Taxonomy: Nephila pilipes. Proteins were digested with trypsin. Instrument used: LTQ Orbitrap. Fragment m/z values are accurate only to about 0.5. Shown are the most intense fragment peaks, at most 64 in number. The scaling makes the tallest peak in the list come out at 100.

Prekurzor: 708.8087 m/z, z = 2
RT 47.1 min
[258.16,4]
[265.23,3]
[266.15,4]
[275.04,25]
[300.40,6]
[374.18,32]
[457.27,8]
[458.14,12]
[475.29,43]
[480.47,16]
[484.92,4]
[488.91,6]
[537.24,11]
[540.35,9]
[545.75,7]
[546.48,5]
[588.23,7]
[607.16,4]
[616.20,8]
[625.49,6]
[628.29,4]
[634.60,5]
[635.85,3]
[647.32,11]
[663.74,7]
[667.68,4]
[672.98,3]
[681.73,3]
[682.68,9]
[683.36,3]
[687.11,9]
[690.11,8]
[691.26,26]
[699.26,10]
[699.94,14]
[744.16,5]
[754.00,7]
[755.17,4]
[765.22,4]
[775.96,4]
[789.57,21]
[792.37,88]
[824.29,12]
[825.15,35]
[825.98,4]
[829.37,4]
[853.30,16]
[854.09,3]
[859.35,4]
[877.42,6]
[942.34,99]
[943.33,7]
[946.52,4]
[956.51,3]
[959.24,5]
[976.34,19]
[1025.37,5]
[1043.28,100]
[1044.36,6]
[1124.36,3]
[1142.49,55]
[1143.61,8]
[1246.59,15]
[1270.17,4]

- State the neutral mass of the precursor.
  Taking the proton mass 1.00728 off the m/z and then multiplying by 2 gives 1415.603 Da.

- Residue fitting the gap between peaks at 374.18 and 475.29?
  The step is 101.11; threonine (T) has residue mass 101.05 and matches it.

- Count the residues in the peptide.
  The peptide has 12 residues.

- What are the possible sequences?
  NC[+57.0215]VTPTGFDYDK (0.99)

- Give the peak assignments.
  258.16 (b2-NH3) | 275.04 (b2) | 374.18 (b3) | 457.27 (b4-H2O) | 458.14 (b4-NH3) | 475.29 (b4) | 540.35 (y4) | 687.11 (y5) | 699.94 (p-H2O++) | 744.16 (y6) | 859.35 (b8-H2O) | 877.42 (b8) | 942.34 (y8) | 943.33 (y8 iso1) | 1025.37 (y9-H2O) | 1043.28 (y9) | 1044.36 (y9 iso1) | 1124.36 (y10-H2O) | 1142.49 (y10) | 1143.61 (y10 iso1)

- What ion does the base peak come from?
  m/z 1043.28 corresponds to y9, i.e. the last 9 residues (TPTGFDYDK), charge 1+.

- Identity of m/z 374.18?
  mz=374.18; ion=b3; description=the first 3 residues (NCV), charge 1+

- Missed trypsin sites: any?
  There are none.